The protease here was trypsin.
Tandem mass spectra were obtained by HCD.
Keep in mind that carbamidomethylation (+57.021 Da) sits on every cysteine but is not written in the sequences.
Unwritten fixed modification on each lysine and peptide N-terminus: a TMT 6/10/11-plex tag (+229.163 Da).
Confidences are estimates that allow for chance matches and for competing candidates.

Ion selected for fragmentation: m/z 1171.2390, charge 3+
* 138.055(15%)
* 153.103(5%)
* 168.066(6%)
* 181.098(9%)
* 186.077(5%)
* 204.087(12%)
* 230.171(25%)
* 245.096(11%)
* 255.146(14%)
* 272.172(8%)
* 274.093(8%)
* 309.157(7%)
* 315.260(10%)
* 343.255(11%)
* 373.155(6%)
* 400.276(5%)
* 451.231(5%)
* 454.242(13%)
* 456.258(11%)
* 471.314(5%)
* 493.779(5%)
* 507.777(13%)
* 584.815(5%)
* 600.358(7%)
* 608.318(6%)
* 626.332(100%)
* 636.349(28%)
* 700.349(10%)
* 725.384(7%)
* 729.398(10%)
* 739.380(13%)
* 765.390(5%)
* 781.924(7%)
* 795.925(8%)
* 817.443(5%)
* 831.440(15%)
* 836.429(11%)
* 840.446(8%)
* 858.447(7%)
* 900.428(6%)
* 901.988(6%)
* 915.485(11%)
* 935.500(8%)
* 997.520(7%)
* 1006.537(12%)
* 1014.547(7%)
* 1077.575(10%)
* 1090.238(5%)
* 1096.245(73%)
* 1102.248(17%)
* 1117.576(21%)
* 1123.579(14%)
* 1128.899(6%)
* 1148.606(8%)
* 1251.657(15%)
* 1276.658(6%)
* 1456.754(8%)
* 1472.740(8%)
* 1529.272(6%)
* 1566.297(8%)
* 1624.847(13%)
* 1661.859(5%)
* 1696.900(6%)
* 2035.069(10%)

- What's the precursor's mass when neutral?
  3510.695 Da; that is (m/z − 1.00728) times 3.

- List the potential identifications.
  1. LGAEEERPGT(+79.97)PELAPAPM(+15.99)QAAAVAEPM(+15.99)PSPR - 99%

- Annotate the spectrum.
  y2: 272.17
y4: 456.26
y6: 700.35
y8: 900.43
b1: 343.26
b2: 400.28
b3: 471.31
b4: 600.36
b5: 729.40
b6: 858.45
b7: 1014.55
b7++: 507.78
b9++: 584.82
y2-NH3: 255.15
y6-CH4SO: 636.35
y7-CH4SO: 765.39
y8-CH4SO: 836.43
y9-CH4SO: 935.50
y10-CH4SO: 1006.54
y11-CH4SO: 1077.58
y12-CH4SO: 1148.61
b7-NH3: 997.52
b10-H3PO4: 1251.66
b10-H3PO4++: 626.33
b12-H3PO4++: 739.38
b13-H3PO4++: 795.93
b14-H3PO4++: 831.44
b16-H3PO4++: 915.49
a1: 315.26
int PM(+15.99): 245.10
int PM(+15.99)Q: 373.16
whole tag: 230.17

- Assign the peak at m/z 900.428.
  That peak, m/z 900.428, is y8: the last 8 residues (AEPMPSPR), charge 1+.

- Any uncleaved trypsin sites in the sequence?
  The peptide contains none.

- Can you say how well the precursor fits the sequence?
  m/z (calc) = 1171.2315; error = +6.4 ppm.